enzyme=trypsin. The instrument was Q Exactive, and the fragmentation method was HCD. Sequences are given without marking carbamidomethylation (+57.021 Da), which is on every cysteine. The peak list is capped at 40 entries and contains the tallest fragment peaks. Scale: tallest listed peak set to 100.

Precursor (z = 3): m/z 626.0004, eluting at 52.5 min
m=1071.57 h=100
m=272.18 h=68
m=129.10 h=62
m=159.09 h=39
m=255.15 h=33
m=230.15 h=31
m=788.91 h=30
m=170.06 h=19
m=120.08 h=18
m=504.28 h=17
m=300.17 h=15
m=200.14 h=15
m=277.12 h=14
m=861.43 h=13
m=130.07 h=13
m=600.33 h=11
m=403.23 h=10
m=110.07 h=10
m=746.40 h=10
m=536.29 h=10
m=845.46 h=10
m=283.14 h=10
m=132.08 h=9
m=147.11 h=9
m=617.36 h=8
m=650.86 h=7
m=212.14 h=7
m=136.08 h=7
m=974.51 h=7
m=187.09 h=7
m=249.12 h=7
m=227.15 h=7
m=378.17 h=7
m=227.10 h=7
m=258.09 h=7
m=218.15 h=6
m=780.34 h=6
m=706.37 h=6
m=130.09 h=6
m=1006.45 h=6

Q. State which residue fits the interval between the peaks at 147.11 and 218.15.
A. Difference 71.04, in line with alanine (A) (residue mass 71.04).

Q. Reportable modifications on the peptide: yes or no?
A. The answer is no.

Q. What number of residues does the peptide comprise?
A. It has 16 residues.

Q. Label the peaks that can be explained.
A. 147.11 is y1; 218.15 is y2; 403.23 is y4; 504.28 is y5; 617.36 is y6; 746.40 is y7; 861.43 is y8; 974.51 is y9; 1071.57 is y10; 536.29 is y10^2; 600.33 is y11^2; 650.86 is y12^2; 788.91 is y14^2; 845.46 is y15^2; 300.17 is b2; 129.10 is y1-H2O; 130.09 is y1-NH3; 706.37 is y13-H2O^2; 272.18 is a2; 212.14 is TK-H2O internal; 230.15 is TK internal; 249.12 is FE-CO internal; 277.12 is FE internal; 378.17 is FET internal; 120.08 is immonium F; 159.09 is immonium W

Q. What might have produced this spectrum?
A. WLFETKPLDELTGQAK
ID confidence: 99%
Also possible: -

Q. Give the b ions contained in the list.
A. b2.

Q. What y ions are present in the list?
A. y1, y2, y4, y5, y6, y7, y8, y9, y10, y11, y12, y14 and y15.

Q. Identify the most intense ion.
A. m/z 1071.57 is labelled y10, which refers to the last 10 residues (PLDELTGQAK), charge 1+.